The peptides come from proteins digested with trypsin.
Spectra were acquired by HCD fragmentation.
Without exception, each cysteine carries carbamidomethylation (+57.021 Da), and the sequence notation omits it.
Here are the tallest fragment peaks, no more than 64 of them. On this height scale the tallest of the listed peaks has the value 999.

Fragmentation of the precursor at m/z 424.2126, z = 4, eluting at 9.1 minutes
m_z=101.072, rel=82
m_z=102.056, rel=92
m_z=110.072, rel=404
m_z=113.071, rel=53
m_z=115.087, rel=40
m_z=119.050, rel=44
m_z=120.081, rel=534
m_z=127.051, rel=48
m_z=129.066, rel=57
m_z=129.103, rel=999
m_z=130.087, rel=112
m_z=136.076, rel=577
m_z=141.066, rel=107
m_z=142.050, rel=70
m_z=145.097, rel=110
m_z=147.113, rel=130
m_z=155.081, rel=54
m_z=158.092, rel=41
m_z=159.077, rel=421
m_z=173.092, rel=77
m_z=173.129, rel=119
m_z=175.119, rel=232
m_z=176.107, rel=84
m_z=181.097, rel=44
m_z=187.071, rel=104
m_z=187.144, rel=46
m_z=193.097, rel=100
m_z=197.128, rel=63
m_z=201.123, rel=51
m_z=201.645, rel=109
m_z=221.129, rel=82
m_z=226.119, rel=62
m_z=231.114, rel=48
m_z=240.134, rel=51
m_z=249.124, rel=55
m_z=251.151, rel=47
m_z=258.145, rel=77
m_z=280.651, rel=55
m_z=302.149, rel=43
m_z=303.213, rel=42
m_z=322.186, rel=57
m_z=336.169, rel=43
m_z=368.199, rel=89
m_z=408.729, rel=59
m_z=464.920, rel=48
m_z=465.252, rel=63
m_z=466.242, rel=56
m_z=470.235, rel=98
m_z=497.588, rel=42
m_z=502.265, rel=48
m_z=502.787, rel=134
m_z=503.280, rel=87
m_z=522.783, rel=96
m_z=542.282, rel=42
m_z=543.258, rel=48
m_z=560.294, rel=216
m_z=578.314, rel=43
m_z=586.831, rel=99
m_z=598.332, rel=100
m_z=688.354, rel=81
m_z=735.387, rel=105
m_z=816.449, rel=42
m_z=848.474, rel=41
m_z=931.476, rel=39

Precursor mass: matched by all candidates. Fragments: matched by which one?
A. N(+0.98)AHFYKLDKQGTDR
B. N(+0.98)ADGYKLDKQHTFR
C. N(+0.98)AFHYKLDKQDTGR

B. Count of matched b and y ions: 2 for A, 14 for B and 2 for C.

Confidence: 99%
Fragment ions:
- imm. Y, 136.076
- imm. F, 120.081
- a(2), 159.077
- imm. H, 110.072
- y(1), 175.119
- y(4), 560.294
- b(2), 187.071
- y(9)^2+, 586.831
- y(8)^2+, 522.783
- imm. Q, 101.072
- y(5), 688.354
- y(11)^3+ iso1, 465.252
- y(6)^2+, 408.729
- y(2), 322.186
- y(7)^2+, 466.242
- y(4)^2+, 280.651
- y(11)^3+, 464.920
- b(9)^3+, 336.169
- y(9)-NH3^2+, 578.314
- y(6), 816.449
- y(4)-H2O, 542.282
- y(1)-NH3, 158.092
- y(7), 931.476
Looks chimeric with: FTATASLGVIHKGHEK, charge 4, m/z 424.73; its peaks: y(1) 147.113, b(2) 249.124, y(4) 470.235, y(5) 598.332, y(6) 735.387, y(7) 848.474